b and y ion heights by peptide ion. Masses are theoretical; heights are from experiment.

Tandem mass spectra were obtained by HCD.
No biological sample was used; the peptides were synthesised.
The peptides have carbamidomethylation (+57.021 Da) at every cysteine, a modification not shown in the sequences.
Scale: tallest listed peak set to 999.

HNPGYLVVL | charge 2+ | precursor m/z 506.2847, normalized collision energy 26
mz[132.102] = 124 = y1
mz[231.170] = 357 = y2
mz[252.109] = 103 = b2
mz[285.127] = 22 = b5++
mz[330.239] = 7 = y3
mz[341.669] = 169 = b6++
mz[391.203] = 146 = b7++
mz[406.183] = 10 = b4
mz[569.247] = 150 = b5
mz[682.331] = 591 = b6
mz[781.399] = 999 = b7
mz[880.468] = 142 = b8

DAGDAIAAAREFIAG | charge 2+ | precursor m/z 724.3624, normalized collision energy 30
mz[147.076] = 165 = y2
mz[187.071] = 285 = b2
mz[244.093] = 262 = b3
mz[260.160] = 58 = y3
mz[359.120] = 393 = b4
mz[382.208] = 17 = y7++
mz[407.229] = 6 = y4
mz[430.157] = 735 = b5
mz[453.246] = 3 = y9++
mz[456.730] = 29 = b10++
mz[521.252] = 95 = b11++
mz[543.241] = 199 = b6
mz[594.786] = 37 = b12++
mz[614.278] = 68 = b7
mz[651.328] = 5 = b13++
mz[685.315] = 31 = b8
mz[692.373] = 99 = y6
mz[756.352] = 13 = b9
mz[763.410] = 207 = y7
mz[834.447] = 371 = y8
mz[905.484] = 999 = y9
mz[912.453] = 41 = b10
mz[1018.568] = 322 = y10
mz[1041.496] = 166 = b11
mz[1089.605] = 127 = y11
mz[1188.564] = 297 = b12
mz[1204.632] = 31 = y12
mz[1261.654] = 36 = y13
mz[1301.648] = 74 = b13

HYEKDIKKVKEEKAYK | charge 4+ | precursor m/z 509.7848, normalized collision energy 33
mz[147.113] = 380 = y1
mz[255.158] = 16 = y4++
mz[279.637] = 14 = b4++
mz[301.130] = 347 = b2
mz[310.176] = 125 = y2
mz[319.679] = 71 = y5++
mz[337.151] = 215 = b5++
mz[381.213] = 157 = y3
mz[381.217] = 157 = b9+++
mz[384.200] = 22 = y6++
mz[393.693] = 53 = b6++
mz[417.587] = 79 = y10+++
mz[423.915] = 80 = b10+++
mz[430.172] = 96 = b3
mz[448.248] = 56 = y7++
mz[455.282] = 999 = y11+++
mz[457.740] = 145 = b7++
mz[466.930] = 89 = b11+++
mz[493.624] = 52 = y12+++
mz[497.782] = 111 = y8++
mz[509.944] = 133 = b12+++
mz[521.788] = 69 = b8++
mz[536.322] = 67 = y13+++
mz[552.642] = 102 = b13+++
mz[558.267] = 78 = b4
mz[561.830] = 484 = y9++
mz[571.322] = 96 = b9++
mz[576.321] = 154 = b14+++
mz[579.337] = 62 = y14+++
mz[625.877] = 318 = y10++
mz[630.676] = 169 = b15+++
mz[633.691] = 275 = y15+++
mz[635.369] = 45 = b10++
mz[638.351] = 99 = y5
mz[673.294] = 428 = b5
mz[682.419] = 88 = y11++
mz[739.932] = 86 = y12++
mz[764.412] = 25 = b12++
mz[767.393] = 109 = y6
mz[786.378] = 57 = b6
mz[803.980] = 39 = y13++
mz[828.459] = 23 = b13++
mz[863.978] = 24 = b14++
mz[868.501] = 21 = y14++
mz[895.488] = 75 = y7
mz[914.473] = 18 = b7
mz[994.557] = 55 = y8

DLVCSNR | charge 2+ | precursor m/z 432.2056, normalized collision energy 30
mz[175.119] = 148 = y1
mz[229.118] = 522 = b2
mz[268.616] = 31 = y4++
mz[289.162] = 31 = y2
mz[318.150] = 40 = y5++
mz[328.187] = 40 = b3
mz[376.194] = 270 = y3
mz[536.225] = 999 = y4
mz[575.249] = 11 = b5
mz[635.293] = 643 = y5

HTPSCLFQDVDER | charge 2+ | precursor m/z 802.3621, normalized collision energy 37
mz[175.119] = 293 = y1
mz[239.114] = 883 = b2
mz[304.162] = 999 = y2
mz[518.257] = 303 = y4
mz[633.284] = 63 = y5
mz[761.342] = 85 = y6
mz[908.411] = 163 = y7
mz[1021.495] = 86 = y8
mz[1268.558] = 115 = y10
mz[1365.610] = 635 = y11

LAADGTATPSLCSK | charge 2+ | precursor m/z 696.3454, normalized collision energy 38
mz[147.113] = 141 = y1
mz[185.128] = 671 = b2
mz[234.145] = 120 = y2
mz[256.166] = 65 = b3
mz[394.175] = 414 = y3
mz[507.260] = 170 = y4
mz[511.253] = 31 = y10++
mz[594.292] = 147 = y5
mz[691.344] = 999 = y6
mz[792.392] = 242 = y7
mz[863.429] = 169 = y8
mz[964.477] = 56 = y9
mz[1021.498] = 144 = y10
mz[1136.525] = 75 = y11
mz[1207.562] = 45 = y12

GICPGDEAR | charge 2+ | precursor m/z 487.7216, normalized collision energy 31
mz[171.113] = 73 = b2
mz[175.119] = 52 = y1
mz[246.156] = 98 = y2
mz[322.654] = 170 = y6++
mz[331.143] = 94 = b3
mz[375.199] = 110 = y3
mz[402.669] = 197 = y7++
mz[490.226] = 37 = y4
mz[547.247] = 184 = y5
mz[644.300] = 999 = y6
mz[804.331] = 235 = y7

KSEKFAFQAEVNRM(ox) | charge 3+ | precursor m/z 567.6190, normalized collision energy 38
mz[166.053] = 282 = y1
mz[173.092] = 115 = b3++
mz[216.134] = 47 = b2
mz[322.154] = 106 = y2
mz[345.177] = 197 = b3
mz[346.192] = 69 = b6++
mz[419.727] = 147 = b7++
mz[436.197] = 501 = y3
mz[473.272] = 185 = b4
mz[519.274] = 46 = b9++
mz[535.266] = 722 = y4
mz[620.340] = 81 = b5
mz[664.308] = 625 = y5
mz[678.840] = 35 = y11++
mz[691.377] = 201 = b6
mz[735.345] = 999 = y6
mz[768.402] = 27 = b13++
mz[838.446] = 167 = b7
mz[863.404] = 182 = y7
mz[1010.472] = 82 = y8
mz[1081.510] = 77 = y9
mz[1228.578] = 46 = y10

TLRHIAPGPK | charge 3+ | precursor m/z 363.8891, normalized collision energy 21
mz[147.113] = 143 = y1
mz[199.624] = 122 = y4++
mz[235.142] = 29 = y5++
mz[244.166] = 235 = y2
mz[254.653] = 177 = b4++
mz[291.684] = 32 = y6++
mz[301.187] = 83 = y3
mz[311.195] = 410 = b5++
mz[346.714] = 766 = b6++
mz[371.240] = 23 = b3
mz[398.240] = 999 = y4
mz[423.751] = 379 = b8++
mz[438.264] = 166 = y8++
mz[469.277] = 300 = y5
mz[494.806] = 123 = y9++
mz[508.299] = 623 = b4
mz[582.361] = 71 = y6
mz[621.383] = 83 = b5
mz[692.420] = 147 = b6
mz[846.494] = 28 = b8

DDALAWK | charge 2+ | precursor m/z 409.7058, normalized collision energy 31
mz[147.113] = 572 = y1
mz[231.061] = 999 = b2
mz[259.160] = 12 = y4++
mz[302.098] = 342 = b3
mz[333.192] = 787 = y2
mz[404.229] = 770 = y3
mz[415.182] = 27 = b4
mz[486.219] = 8 = b5
mz[517.313] = 430 = y4
mz[588.350] = 473 = y5
mz[703.377] = 64 = y6